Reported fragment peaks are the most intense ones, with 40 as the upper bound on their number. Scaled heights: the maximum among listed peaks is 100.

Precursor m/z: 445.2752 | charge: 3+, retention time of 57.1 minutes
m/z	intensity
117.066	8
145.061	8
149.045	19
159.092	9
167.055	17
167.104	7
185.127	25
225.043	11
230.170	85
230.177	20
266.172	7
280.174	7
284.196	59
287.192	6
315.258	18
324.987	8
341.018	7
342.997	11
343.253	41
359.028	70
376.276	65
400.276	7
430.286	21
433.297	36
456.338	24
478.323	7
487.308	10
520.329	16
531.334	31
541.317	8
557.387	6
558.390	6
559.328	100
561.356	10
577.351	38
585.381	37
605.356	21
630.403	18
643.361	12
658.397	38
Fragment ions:
| m/z | ion |
|---|---|
| 376.276 | y1 +K[TMT6plex] |
| 433.297 | y2 +G |
| 520.329 | y3 +S |
| 577.351 | y4 +G |
| 343.253 | b1 +[TMT6plex]-L |
| 430.286 | b2 +S |
| 559.328 | b3 +E |
| 658.397 | b4 +V |
| 280.174 | y4-H2O++ |
| 541.317 | b3-H2O |
| 315.258 | a1 |
| 531.334 | a3 |
| 630.403 | a4 |
| 117.066 | internal GS-CO |
| 145.061 | internal GS |
| 230.170 | cleaved tag |
Best candidate: [TMT6plex]-LSEVVGSGK[TMT6plex], probability 99%
Formula: C53[13C]8H106N12[15N]2O18; Share of listed intensity explained: 56%; Bond coverage: 8 of 8; Protein match: Lipoamide acyltransferase component of branched-chain alpha-keto acid dehydrogenase complex, mitochondrial (DBT, P11182); Measured neutral mass: 1332.804 Da; Residues whose order the peaks leave open: none

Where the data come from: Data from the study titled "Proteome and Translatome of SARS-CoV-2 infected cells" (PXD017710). The biological material was derived from Homo sapiens. Conditions of this sample: run type: fraction series; material: cells; fraction: 5. Protein digestion was performed with trypsin. Mass spectrometer Q Exactive HF, fragmentation HCD.